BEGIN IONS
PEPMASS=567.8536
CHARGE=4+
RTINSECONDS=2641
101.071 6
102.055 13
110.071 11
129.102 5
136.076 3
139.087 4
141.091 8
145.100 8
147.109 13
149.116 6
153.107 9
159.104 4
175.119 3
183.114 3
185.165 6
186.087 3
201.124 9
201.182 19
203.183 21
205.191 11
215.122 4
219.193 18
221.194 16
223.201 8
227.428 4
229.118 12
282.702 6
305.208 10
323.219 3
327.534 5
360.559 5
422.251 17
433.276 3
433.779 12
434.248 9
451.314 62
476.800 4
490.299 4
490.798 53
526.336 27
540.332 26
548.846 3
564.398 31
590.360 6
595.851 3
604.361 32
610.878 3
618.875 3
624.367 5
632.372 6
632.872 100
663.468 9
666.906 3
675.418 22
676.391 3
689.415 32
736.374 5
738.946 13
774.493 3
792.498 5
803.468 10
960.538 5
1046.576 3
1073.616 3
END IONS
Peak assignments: 451.314 -> y1, 564.398 -> y2, 282.702 -> y2++, 663.468 -> y3, 434.248 -> b1, 433.779 -> b2++, 490.798 -> b3++, 540.332 -> b4++, 604.361 -> b5++, 632.872 -> b6++, 689.415 -> b7++, 738.946 -> b8++, 803.468 -> b9++, 774.493 -> y4-H2O, 595.851 -> b5-NH3++, 186.087 -> internal QG, 201.124 -> internal VE-CO, 229.118 -> internal VE, 101.071 -> imm(Q), 102.055 -> imm(E), 305.208 -> tag ion
Best candidate: [iTRAQ8plex]-EK[iTRAQ8plex]NVQGIVEVLK[iTRAQ8plex], probability 99%
Modified residues: an iTRAQ 8-plex tag on the N-terminus, an iTRAQ 8-plex tag on K2 and an iTRAQ 8-plex tag on K12
Molecular formula: C81[13C]21H178N25[15N]3O28
Calculated mass: 2267.3981 Da
Error: -5.6 ppm
Bonds covered: 11 of 11
Residues whose order the peaks leave open: none

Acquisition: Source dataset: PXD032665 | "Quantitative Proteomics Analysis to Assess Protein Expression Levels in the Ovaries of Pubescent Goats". Sample: Capra hircus. Experimental condition: strain: Anhui white goat; material: ovary; itraq mix: prepubertal and pubertal ovaries. Digestion enzyme: trypsin. Instrument = Q Exactive HF.